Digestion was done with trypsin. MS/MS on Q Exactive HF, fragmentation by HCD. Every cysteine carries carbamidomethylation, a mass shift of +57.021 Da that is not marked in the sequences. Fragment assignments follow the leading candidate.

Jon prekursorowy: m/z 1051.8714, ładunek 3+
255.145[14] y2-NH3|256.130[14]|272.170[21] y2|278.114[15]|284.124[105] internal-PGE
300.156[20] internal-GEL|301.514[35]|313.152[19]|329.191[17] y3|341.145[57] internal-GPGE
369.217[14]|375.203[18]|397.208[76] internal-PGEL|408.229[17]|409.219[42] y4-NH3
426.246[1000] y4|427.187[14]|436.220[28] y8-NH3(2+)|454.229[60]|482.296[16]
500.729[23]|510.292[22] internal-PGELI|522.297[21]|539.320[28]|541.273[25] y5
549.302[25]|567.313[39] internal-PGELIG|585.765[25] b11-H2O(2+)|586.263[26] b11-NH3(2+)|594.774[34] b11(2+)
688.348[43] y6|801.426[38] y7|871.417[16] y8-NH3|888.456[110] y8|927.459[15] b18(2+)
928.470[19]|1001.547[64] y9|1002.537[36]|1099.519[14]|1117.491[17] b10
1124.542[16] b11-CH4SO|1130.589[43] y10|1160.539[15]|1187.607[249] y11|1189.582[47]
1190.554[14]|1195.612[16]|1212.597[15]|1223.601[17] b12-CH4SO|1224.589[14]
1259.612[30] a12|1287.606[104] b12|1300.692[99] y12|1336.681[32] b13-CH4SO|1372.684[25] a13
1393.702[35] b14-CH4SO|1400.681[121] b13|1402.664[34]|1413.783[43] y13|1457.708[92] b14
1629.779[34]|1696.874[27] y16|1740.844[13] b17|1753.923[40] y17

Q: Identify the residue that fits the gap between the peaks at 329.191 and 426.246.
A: The observed gap, 97.055, agrees with the residue mass of proline (P), 97.053.

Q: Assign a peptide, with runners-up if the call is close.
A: TSPDGRENM[Oxidation]LAVLGPGELIGELSLFDPGPR
Chance of being right: 99%

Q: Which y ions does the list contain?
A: y2, y3, y4, y5, y6, y7, y8, y9, y10, y11, y12, y13, y16 and y17.

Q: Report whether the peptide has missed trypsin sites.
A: After R6; 1 in total.